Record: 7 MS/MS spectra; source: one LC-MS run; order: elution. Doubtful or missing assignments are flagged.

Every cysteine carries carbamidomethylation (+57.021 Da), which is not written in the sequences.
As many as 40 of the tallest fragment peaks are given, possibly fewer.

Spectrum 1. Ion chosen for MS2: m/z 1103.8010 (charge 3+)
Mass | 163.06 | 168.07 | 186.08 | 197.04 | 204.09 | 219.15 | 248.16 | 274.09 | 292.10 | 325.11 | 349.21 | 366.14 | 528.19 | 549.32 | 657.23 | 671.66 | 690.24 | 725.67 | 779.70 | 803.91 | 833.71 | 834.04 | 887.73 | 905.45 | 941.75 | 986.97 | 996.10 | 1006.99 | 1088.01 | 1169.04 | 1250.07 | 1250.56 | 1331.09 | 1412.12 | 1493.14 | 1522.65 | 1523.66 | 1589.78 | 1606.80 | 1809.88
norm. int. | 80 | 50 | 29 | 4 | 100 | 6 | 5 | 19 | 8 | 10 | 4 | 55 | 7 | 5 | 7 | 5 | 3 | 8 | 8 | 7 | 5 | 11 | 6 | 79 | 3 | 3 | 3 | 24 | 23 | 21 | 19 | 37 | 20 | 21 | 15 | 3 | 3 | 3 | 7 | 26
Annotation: 248.16 is y2 +TK; 349.21 is y3 +T; 549.32 is y5 +SL; 219.15 is a2; 168.07 is HexNAc-2H2O oxonium; 186.08 is HexNAc-H2O oxonium; 204.09 is HexNAc oxonium; 366.14 is HexHexNAc oxonium; 528.19 is Hex2HexNAc oxonium; 671.66 is Y2+++; 725.67 is Y3+++; 779.70 is Y4+++; 803.91 is Y0++; 833.71 is Y5+++; 905.45 is Y1++; 1006.99 is Y2++; 1088.01 is Y3++; 1169.04 is Y4++; 1250.07 is Y5++; 1606.80 is Y0; 1809.88 is Y1; 834.04 is Y5+++ isotope; 1250.56 is Y5++ isotope
Best match: FVEGSHNSTVSLTTK plus an N-glycan near 1703 Da; its composition is open [fairly high]

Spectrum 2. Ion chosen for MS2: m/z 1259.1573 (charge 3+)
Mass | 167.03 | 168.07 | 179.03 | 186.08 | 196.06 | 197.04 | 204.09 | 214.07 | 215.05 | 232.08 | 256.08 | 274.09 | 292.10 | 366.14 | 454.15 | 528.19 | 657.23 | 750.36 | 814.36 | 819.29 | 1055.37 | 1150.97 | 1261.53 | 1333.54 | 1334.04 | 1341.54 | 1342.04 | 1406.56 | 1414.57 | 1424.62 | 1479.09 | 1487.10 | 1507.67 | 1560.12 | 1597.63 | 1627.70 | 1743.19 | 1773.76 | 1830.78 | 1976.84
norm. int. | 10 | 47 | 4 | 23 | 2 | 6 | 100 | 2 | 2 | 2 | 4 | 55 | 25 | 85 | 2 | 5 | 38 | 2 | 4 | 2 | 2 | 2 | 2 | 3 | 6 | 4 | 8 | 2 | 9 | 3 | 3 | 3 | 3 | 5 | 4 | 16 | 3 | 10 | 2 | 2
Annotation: no assignments
Best match: not identified

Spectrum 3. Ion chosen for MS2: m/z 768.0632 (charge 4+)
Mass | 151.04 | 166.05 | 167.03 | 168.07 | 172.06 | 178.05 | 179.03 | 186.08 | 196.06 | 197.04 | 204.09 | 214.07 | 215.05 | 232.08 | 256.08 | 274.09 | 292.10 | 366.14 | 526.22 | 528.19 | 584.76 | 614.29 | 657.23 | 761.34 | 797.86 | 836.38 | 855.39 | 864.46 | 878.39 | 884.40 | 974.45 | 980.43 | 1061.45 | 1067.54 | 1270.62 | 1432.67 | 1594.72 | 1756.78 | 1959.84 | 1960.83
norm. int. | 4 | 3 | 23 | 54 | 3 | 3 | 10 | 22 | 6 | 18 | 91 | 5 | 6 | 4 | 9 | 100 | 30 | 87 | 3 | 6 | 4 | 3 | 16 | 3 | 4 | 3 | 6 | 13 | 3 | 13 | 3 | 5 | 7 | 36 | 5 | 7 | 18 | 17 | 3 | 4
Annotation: no assignments
Best match: no peptide assigned

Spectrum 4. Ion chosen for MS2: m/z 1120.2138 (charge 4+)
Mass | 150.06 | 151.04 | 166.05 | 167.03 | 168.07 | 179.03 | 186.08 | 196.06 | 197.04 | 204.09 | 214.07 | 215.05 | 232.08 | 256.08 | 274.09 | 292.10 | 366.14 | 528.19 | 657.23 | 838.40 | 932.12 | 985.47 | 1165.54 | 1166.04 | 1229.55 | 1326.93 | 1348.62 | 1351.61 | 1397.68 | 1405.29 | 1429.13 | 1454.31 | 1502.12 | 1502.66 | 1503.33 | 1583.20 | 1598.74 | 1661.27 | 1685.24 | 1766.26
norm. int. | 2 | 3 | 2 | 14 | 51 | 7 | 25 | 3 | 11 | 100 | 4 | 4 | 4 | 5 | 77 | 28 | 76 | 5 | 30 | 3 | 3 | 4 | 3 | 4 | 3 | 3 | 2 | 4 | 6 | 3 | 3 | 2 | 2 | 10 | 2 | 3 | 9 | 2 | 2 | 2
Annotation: no assignments
Best match: no peptide assigned

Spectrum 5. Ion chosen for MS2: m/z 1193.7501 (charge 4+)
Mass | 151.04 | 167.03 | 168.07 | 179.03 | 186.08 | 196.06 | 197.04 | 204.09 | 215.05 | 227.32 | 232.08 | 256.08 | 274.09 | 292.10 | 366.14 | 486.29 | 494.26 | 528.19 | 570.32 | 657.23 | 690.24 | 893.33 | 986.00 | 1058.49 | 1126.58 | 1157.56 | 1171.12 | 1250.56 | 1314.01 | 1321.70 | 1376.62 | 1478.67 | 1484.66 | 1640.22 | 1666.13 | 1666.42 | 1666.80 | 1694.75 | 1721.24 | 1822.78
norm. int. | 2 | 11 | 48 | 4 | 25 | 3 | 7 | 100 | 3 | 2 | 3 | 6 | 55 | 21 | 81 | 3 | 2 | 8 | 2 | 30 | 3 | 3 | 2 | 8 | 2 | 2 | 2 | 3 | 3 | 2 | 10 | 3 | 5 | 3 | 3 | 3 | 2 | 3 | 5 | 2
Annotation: no assignments
Best match: no confident match

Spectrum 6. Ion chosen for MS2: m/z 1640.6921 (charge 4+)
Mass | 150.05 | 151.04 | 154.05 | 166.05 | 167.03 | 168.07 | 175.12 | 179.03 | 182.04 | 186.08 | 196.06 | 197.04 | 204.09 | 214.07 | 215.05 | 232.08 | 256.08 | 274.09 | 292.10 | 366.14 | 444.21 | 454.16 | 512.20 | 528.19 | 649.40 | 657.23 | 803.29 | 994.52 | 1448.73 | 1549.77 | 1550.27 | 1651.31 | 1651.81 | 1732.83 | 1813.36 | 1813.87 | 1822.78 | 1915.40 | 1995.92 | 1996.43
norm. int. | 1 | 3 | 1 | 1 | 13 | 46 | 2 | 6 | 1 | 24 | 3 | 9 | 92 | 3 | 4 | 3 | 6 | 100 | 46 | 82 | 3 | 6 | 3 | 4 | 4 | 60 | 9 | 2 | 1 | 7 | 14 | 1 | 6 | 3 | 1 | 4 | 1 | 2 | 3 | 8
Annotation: no assignments
Best match: no peptide assigned

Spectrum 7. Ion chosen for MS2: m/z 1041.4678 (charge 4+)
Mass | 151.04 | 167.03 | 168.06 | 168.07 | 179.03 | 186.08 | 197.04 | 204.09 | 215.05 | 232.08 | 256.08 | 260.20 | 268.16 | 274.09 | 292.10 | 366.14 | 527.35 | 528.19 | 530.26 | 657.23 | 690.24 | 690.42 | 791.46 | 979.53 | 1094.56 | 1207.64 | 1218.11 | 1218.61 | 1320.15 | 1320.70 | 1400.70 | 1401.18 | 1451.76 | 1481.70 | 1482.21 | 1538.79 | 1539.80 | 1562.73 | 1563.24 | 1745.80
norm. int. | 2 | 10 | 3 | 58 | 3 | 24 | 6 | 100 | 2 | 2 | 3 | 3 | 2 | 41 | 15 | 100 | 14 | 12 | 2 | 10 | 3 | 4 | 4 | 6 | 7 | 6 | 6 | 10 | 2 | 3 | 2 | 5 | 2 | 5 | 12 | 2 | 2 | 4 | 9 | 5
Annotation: 260.20 is y2 +IK; 527.35 is y5 +PGI; 690.42 is y6 +Y; 791.46 is y7 +T; 979.53 is y9 +GM; 1094.56 is y10 +D; 1207.64 is y11 +I; 1451.76 is y13 +MI; 1538.79 is y14 +S; 530.26 is b5-NH3; 168.07 is HexNAc-2H2O oxonium; 186.08 is HexNAc-H2O oxonium; 204.09 is HexNAc oxonium; 366.14 is HexHexNAc oxonium; 528.19 is Hex2HexNAc oxonium; 1218.11 is Y1++; 1481.70 is Y4++; 1562.73 is Y5++; 268.16 is internal PGI; 1218.61 is Y1++ isotope; 1482.21 is Y4++ isotope; 1539.80 is y14 isotope; 1563.24 is Y5++ isotope
Best match: AFITNFSMIIDGMTYPGIIK carrying about 1931 Da of N-glycan of unsettled composition [fairly high]

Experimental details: Sample conditions: material: plasma. The enzyme used for digestion was trypsin. The data were collected using HCD fragmentation.